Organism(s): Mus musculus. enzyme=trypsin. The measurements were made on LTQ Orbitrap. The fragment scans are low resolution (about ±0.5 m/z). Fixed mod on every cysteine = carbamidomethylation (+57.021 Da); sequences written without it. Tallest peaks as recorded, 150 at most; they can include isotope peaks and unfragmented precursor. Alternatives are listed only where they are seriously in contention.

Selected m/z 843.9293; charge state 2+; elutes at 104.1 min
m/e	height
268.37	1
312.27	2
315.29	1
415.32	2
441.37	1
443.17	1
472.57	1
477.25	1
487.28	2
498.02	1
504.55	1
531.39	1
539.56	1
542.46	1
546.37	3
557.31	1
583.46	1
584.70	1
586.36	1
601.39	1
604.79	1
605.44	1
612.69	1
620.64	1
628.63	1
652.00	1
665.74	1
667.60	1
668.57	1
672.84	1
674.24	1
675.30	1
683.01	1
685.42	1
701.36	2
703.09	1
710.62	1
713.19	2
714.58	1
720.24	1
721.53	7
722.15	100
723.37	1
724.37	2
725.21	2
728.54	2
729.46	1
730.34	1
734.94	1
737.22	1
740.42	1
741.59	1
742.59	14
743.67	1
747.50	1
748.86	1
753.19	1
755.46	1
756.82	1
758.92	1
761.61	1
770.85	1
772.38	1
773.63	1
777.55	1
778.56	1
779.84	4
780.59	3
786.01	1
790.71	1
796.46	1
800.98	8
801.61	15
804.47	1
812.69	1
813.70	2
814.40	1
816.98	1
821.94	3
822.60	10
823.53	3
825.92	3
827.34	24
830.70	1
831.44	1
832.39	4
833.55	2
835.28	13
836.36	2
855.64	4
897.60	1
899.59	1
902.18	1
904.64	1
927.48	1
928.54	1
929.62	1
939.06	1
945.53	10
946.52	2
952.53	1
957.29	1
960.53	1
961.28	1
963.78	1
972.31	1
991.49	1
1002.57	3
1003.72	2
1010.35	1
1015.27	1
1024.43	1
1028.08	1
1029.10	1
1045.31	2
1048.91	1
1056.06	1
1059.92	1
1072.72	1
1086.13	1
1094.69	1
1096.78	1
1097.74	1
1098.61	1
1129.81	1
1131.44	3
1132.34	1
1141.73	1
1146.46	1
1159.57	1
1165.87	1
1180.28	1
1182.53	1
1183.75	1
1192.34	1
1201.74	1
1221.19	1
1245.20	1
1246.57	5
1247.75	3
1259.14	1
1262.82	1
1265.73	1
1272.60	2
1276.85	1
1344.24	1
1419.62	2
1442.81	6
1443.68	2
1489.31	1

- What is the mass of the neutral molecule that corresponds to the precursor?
  1685.844 Da, calculated as (m/z − 1.00728) × 2.

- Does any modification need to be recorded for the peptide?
  Yes, a heavy SILAC label on K14.

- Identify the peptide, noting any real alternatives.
  1. MLPVDEFLPVMFDK[+6.0201] (near certain, 99%)

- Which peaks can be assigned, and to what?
  546.37 y4, 722.15 y12++, 742.59 y6, 743.67 y6 iso1, 832.39 b7, 833.55 b7 iso1, 835.28 precursor-H2O++, 855.64 y7, 945.53 b8, 946.52 b8 iso1, 1002.57 y8, 1003.72 y8 iso1, 1131.44 y9, 1132.34 y9 iso1, 1246.57 y10, 1247.75 y10 iso1, 1442.81 y12, 1443.68 y12 iso1

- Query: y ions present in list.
  y4, y6, y7, y8, y9, y10 and y12.

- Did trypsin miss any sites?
  Count: 0.